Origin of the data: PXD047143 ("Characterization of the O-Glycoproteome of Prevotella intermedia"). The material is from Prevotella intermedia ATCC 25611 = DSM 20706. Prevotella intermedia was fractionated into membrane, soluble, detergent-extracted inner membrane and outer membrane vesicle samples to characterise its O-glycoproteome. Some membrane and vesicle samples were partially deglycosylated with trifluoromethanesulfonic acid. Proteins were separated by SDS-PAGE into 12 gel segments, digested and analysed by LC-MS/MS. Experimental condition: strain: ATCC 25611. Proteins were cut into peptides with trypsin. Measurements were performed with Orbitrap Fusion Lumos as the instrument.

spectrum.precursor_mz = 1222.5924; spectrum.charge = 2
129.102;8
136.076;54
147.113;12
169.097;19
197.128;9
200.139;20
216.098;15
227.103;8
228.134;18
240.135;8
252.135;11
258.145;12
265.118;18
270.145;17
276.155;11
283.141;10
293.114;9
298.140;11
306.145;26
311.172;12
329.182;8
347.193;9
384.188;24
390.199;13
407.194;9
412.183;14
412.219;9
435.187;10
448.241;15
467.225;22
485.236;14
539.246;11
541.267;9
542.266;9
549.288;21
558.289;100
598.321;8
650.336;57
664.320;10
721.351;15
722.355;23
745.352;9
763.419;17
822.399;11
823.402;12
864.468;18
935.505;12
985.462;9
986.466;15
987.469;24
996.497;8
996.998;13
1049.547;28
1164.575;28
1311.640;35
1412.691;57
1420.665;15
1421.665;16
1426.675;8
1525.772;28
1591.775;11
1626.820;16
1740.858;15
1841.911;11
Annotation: no ion series assigned
Best candidate: unassigned
Observed mass: 2443.170 Da